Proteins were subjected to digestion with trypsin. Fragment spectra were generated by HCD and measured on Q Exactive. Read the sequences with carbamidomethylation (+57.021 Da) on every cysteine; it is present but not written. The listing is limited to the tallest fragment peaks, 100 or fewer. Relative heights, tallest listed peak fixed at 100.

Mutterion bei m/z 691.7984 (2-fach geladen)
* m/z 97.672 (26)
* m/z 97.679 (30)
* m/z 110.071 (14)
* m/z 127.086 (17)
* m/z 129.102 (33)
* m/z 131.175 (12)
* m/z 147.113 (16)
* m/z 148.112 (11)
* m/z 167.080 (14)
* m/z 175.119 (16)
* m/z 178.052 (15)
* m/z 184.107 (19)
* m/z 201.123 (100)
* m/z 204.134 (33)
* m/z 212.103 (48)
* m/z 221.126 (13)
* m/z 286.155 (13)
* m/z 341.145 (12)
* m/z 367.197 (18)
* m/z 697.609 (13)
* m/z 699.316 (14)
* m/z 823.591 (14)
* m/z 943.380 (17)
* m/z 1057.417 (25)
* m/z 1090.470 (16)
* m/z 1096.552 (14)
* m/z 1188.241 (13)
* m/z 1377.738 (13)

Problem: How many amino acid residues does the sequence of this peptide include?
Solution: 12 amino acid residues.

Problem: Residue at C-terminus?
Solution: Lysine (K)

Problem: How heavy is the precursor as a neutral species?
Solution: Result 1381.582 Da; calc: (m/z − 1.00728) × 2.

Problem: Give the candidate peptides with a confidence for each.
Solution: {"DIPNEDNAM[+15.9949]YGK": "99%"}

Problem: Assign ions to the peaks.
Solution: 129.102: y1-H2O; 147.113: y1; 201.123: a2; 204.134: y2; 341.145: internal-PNE; 367.197: y3; 699.316: y6; 943.380: y8; 1057.417: y9; 1090.470: y10-CH4SO